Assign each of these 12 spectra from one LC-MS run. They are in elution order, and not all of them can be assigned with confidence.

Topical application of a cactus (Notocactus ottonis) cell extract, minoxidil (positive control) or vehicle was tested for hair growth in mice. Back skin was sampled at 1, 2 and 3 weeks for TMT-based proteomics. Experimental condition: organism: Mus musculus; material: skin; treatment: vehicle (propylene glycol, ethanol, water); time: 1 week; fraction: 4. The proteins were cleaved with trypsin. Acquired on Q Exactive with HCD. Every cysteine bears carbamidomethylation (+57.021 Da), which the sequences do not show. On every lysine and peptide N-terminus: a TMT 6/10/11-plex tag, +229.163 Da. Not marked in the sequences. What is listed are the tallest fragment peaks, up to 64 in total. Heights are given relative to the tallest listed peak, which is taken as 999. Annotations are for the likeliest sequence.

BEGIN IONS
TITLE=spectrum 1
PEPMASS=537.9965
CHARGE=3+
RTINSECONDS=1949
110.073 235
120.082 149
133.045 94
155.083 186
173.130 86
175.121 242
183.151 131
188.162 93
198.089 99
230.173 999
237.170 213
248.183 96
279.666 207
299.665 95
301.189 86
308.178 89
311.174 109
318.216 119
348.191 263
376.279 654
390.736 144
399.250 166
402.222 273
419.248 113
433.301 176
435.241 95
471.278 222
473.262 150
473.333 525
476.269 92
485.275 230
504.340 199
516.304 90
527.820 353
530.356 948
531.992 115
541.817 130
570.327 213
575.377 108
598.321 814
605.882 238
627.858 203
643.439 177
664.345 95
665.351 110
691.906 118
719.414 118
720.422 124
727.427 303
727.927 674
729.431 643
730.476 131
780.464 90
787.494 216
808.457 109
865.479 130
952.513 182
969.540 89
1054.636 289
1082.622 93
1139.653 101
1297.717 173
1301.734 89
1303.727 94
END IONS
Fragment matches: y1 +K 376.279 | y2 +P 473.333 | y2++ 237.170 | y3 +G 530.356 | y4 +I 643.439 | y5 +S 730.476 | y6 +G 787.494 | y10++ 605.882 | b2 +GD 402.222 | b3++ +R 279.666 | b4++ +G 308.178 | b8 969.540 | b8++ 485.275 | b9 +I 1082.622 | b9++ 541.817 | b10 +G 1139.653 | b10++ 570.327 | b4-NH3 598.321 | b4-NH3++ 299.665 | b5-NH3++ 348.191 | b6-NH3 808.457 | b7-NH3 865.479 | b8-NH3 952.513 | b8-H2O++ 476.269 | a9 1054.636 | parent-H2O+++ 531.992 | internal GP 155.083 | cleaved tag 230.173
Best candidate: GDRGPIGSIGPK (0.99)

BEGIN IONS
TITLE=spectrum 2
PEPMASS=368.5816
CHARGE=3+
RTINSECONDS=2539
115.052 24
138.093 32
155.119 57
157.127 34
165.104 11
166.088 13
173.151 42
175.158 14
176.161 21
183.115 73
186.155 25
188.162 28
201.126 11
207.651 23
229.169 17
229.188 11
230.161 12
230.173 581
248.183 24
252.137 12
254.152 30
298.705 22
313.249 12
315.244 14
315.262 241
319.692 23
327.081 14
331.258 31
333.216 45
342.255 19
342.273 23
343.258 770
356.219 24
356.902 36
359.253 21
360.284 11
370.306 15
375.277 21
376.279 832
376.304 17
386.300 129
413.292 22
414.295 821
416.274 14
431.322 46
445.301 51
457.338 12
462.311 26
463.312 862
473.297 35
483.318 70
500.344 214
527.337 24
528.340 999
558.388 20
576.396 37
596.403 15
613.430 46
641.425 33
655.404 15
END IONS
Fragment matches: y1 +K 376.279 | y2 +S 463.312 | y3 +I 576.396 | b1 +L 343.258 | b4 +GAG 528.340 | b5 +I 641.425 | y1-NH3 359.253 | y2-H2O 445.301 | y3-H2O 558.388 | a1 315.262 | a4 500.344 | a5 613.430 | internal IS-H2O 183.115 | internal IS 201.126 | cleaved tag 230.173
Best candidate: LGAGISK (0.80) or LAGGISK (0.05)

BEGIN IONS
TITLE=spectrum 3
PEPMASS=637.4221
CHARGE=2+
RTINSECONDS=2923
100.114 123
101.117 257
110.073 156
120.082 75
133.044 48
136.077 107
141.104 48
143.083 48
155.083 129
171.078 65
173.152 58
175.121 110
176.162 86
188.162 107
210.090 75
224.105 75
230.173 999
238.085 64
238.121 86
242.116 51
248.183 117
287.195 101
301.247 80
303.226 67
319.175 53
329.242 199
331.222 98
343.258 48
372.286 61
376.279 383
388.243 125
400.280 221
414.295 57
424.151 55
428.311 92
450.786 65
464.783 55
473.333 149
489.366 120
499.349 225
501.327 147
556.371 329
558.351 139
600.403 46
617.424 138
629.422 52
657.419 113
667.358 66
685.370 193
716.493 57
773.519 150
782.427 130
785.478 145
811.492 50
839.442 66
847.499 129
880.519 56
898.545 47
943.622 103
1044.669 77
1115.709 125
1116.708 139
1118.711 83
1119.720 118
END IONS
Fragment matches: y1 +K 376.279 | y2 +L 489.366 | y3 +Q 617.424 | y4 +V 716.493 | y5 +G 773.519 | y7 +GI 943.622 | b1 +T 331.222 | b2 +G 388.243 | b3 +I 501.327 | b4 +G 558.351 | b5 +V 657.419 | b6 +Q 785.478 | y3-NH3 600.403 | a1 303.226 | a3 473.333 | a5 629.422 | cleaved tag 230.173
Best candidate: TGIGVQLK (0.99)

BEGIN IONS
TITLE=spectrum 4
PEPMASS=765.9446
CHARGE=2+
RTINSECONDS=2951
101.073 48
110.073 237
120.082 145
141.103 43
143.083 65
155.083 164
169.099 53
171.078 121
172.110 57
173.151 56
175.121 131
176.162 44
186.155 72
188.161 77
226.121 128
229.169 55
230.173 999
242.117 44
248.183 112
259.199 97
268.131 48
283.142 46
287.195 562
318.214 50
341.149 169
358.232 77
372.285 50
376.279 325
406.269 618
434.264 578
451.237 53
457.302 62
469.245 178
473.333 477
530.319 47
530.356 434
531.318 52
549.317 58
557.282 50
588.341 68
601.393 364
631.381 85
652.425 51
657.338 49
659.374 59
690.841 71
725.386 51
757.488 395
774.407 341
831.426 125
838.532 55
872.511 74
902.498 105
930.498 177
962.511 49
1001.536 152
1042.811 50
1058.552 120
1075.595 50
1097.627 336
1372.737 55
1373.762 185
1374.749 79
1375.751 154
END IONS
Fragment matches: y1 +K 376.279 | y2 +P 473.333 | y3 +G 530.356 | y4 +A 601.393 | y6 +GV 757.488 | y7 +D 872.511 | y10 +PGA 1097.627 | y10++ 549.317 | b1 +G 287.195 | b2 +F 434.264 | b3 +P 531.318 | b4 +G 588.341 | b5 +A 659.374 | b6 +D 774.407 | b7 +G 831.426 | b8 +V 930.498 | b9 +A 1001.536 | b10 +G 1058.552 | a1 259.199 | a2 406.269 | a5 631.381 | a8 902.498 | internal PG 155.083 | internal PGA 226.121 | internal PGAD 341.149 | immonium F 120.082 | cleaved tag 230.173
Best candidate: GFPGADGVAGPK (0.99)

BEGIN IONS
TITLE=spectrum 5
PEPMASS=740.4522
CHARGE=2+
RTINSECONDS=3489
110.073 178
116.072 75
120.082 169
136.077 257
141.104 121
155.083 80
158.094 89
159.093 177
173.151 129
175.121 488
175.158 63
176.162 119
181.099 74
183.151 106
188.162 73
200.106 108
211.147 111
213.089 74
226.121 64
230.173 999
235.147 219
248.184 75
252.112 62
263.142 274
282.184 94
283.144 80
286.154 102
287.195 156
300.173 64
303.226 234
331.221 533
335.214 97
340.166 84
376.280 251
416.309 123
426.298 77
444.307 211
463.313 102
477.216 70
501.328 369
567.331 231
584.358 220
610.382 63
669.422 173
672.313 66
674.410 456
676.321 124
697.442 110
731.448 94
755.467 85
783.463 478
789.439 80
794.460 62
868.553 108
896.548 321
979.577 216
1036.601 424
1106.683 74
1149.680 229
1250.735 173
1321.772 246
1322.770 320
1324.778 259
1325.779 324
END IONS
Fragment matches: y1 +R 175.121 | y5 584.358 | y6 +L 697.442 | y9 +PAN 979.577 | y10 +G 1036.601 | y11 +L 1149.680 | b1 +T 331.221 | b2 +L 444.307 | b3 +G 501.328 | b5 +PA 669.422 | b6 +N 783.463 | b7 +L 896.548 | b9 +PL 1106.683 | y1-NH3 158.094 | y2-NH3 286.154 | y5-NH3 567.331 | y7-NH3 794.460 | b2-H2O 426.298 | a1 303.226 | a2 416.309 | a6 755.467 | a7 868.553 | parent-H2O++ 731.448 | internal GP 155.083 | internal LP-CO 183.151 | internal AQ 200.106 | internal LP 211.147 | internal GPA 226.121 | internal PLA 282.184 | internal PAN 283.144 | internal GPAN 340.166 | cleaved tag 230.173
Best candidate: TLGPANLPLAQR (0.99)

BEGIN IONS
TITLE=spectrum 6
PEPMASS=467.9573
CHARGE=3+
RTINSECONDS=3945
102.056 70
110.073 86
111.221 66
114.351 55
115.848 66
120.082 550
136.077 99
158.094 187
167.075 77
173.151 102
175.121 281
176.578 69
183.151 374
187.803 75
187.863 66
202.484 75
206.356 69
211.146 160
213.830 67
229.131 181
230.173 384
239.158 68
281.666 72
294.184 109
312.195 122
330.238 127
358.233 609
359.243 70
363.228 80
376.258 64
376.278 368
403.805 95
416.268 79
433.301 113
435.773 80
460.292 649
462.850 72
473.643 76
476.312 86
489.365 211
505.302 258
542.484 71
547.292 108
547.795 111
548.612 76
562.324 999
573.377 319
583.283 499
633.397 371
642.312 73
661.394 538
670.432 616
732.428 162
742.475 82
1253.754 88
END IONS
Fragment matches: y1 +R 175.121 | y3 +IA 359.243 | y4 +T 460.292 | y5 +L 573.377 | y6 +P 670.432 | b1 +Q 358.233 | b2 +F 505.302 | b3 +G 562.324 | b4 +V 661.394 | b5 +A 732.428 | y1-NH3 158.094 | y2-NH3 229.131 | a1 330.238 | a4 633.397 | internal PL-CO 183.151 | internal PL 211.146 | internal PLT-H2O 294.184 | internal PLT 312.195 | immonium F 120.082 | cleaved tag 230.173
Best candidate: QFGVAPLTIAR (0.99)

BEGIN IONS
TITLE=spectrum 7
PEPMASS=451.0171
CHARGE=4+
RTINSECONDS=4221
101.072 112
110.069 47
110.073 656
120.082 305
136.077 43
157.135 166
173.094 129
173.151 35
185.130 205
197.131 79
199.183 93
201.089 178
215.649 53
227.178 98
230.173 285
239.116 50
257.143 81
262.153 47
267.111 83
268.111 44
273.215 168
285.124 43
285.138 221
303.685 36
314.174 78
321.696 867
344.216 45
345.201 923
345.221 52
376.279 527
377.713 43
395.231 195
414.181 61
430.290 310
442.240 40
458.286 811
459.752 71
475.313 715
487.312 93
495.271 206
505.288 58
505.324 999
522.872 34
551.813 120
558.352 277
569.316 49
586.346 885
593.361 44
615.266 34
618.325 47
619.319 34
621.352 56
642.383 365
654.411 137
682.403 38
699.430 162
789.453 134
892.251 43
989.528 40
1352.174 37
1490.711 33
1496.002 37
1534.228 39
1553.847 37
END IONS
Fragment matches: y1 +K 376.279 | y2 +E 505.324 | y3 +H 642.383 | y3++ 321.696 | y4 +F 789.453 | y4++ 395.231 | y5++ +E 459.752 | y6 +A 989.528 | y6++ 495.271 | y7++ +L 551.813 | b1 +D 345.201 | b2 +L 458.286 | b3 +Q 586.346 | b4 +I 699.430 | y2-H2O 487.312 | b3-NH3 569.316 | b4-NH3 682.403 | a2 430.290 | a3 558.352 | internal LA-CO 157.135 | internal AE-CO 173.094 | internal LA 185.130 | internal IL-CO 199.183 | internal AE 201.089 | internal IL 227.178 | internal HE-CO 239.116 | internal FH-CO 257.143 | internal HE 267.111 | internal FH 285.138 | internal LAE 314.174 | internal EFH 414.181 | immonium Q 101.072 | immonium H 110.073 | immonium F 120.082 | cleaved tag 230.173
Best candidate: DLQILAEFHEK (0.99)

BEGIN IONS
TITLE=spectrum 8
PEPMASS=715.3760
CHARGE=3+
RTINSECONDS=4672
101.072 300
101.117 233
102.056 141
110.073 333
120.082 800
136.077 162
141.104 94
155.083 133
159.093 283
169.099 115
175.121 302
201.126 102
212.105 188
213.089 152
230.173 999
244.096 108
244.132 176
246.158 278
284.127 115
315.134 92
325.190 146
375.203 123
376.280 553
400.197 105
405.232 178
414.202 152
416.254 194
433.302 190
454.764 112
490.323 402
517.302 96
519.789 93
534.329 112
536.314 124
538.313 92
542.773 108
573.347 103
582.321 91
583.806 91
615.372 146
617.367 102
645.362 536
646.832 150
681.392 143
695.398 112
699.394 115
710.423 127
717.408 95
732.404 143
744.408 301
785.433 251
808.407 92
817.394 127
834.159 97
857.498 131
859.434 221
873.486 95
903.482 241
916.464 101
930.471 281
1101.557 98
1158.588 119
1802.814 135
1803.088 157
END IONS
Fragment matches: y1 +R 175.121 | y2 +A 246.158 | y3 +E 375.203 | y6 +QLQ 744.408 | y7 +D 859.434 | y8 +A 930.471 | y10 +DL 1158.588 | b1 +W 416.254 | b2 +T 517.302 | b3 +Q 645.362 | b7 1101.557 | a3 617.367 | internal ADQ 315.134 | immonium Q 101.072 | immonium E 102.056 | immonium W 159.093 | cleaved tag 230.173
Best candidate: WTQVNQDLADQLQEAR (0.99)

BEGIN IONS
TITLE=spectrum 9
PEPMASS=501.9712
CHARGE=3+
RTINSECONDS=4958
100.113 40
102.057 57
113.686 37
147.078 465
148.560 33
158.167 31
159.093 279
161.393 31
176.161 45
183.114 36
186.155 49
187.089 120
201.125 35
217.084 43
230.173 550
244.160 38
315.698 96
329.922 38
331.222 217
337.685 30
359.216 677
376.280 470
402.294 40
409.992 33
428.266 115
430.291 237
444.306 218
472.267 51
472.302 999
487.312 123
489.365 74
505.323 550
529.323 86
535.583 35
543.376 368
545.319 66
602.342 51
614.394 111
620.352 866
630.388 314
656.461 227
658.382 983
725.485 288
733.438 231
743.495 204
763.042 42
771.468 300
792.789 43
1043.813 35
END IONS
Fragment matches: y1 +K 376.280 | y2 +E 505.323 | y3 +D 620.352 | y4 +I 733.438 | b1 +E 359.216 | b2 +L 472.302 | b3 +W 658.382 | b4 +I 771.468 | y2-H2O 487.312 | y2-H2O++ 244.160 | y3-H2O 602.342 | a1 331.222 | a2 444.306 | a3 630.388 | immonium E 102.057 | immonium W 159.093 | cleaved tag 230.173
Best candidate: ELWIIDEK (0.99)

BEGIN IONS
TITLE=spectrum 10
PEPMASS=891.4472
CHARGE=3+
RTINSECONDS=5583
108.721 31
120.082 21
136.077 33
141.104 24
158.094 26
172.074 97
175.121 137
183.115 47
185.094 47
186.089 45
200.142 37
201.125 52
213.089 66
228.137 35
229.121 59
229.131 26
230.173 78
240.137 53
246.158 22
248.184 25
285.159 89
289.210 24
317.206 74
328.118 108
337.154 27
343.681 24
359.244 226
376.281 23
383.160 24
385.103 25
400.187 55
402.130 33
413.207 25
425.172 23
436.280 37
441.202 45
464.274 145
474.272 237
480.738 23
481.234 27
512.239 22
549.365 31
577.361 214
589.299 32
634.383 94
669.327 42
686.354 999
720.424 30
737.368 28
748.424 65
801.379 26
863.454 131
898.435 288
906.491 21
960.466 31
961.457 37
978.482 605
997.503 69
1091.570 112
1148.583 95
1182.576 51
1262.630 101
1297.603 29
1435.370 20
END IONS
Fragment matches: y1 +R 175.121 | y2 +A 246.158 | y3 +L 359.244 | y4 +D 474.272 | y5 +D 589.299 | y6 +P 686.354 | y6++ 343.681 | y7 +D 801.379 | y8 +P 898.435 | y9 +V 997.503 | y11 +GQ 1182.576 | y12 +D 1297.603 | b1 +S 317.206 | b2 +F 464.274 | b3 +L 577.361 | b4 +G 634.383 | b5 +N 748.424 | b6 +D 863.454 | b7 +D 978.482 | b8 +I 1091.570 | b9 +G 1148.583 | b10 +N 1262.630 | y1-NH3 158.094 | y2-NH3 229.131 | y6-NH3 669.327 | b7-H2O 960.466 | b7-NH3 961.457 | a1 289.210 | a2 436.280 | a3 549.365 | internal GN 172.074 | internal PD-CO 185.094 | internal GQ 186.089 | internal NL-CO 200.142 | internal DI-CO 201.125 | internal PD 213.089 | internal NL 228.137 | internal DI 229.121 | internal LGN 285.159 | internal DPD 328.118 | internal LGND 400.187 | internal GNDD 402.130 | internal PDPD 425.172 | internal PDDL 441.202 | internal PDDLA 512.239 | immonium F 120.082 | cleaved tag 230.173
Best candidate: SFLGNDDIGNLDGQVPDPDDLAR (0.99)

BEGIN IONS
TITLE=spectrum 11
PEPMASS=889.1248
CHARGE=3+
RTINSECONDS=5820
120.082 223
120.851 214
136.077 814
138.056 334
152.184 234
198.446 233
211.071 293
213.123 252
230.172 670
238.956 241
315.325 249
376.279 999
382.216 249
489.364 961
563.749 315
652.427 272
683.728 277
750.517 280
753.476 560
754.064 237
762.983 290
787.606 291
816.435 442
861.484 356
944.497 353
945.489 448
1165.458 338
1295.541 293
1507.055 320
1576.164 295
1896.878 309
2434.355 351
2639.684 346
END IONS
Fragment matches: y1 +K 376.279 | y2 +L 489.364 | y3 +Y 652.427 | y4 +T 753.476 | b5 816.435 | b6 +Q 944.497 | immonium Y 136.077 | cleaved tag 230.172
Best candidate: TDQELQYESLSEEMTYLK (0.90)

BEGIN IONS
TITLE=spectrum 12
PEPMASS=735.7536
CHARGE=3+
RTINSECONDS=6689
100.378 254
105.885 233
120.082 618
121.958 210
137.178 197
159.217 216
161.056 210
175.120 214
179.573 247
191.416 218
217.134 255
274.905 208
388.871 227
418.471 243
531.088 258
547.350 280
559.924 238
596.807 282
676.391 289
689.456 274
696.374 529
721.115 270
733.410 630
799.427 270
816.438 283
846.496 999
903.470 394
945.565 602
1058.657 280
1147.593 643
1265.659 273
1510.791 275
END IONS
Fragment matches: y1 +R 175.120 | y9 816.438 | y10 +S 903.470 | y12 +PF 1147.593 | b3 +GFL 547.350 | b4 +E 676.391 | b5 +G 733.410 | b6 +L 846.496 | b7 +V 945.565 | b8 +L 1058.657 | immonium F 120.082
Best candidate: GFLEGLVLPFSGAASAQGVR (0.90)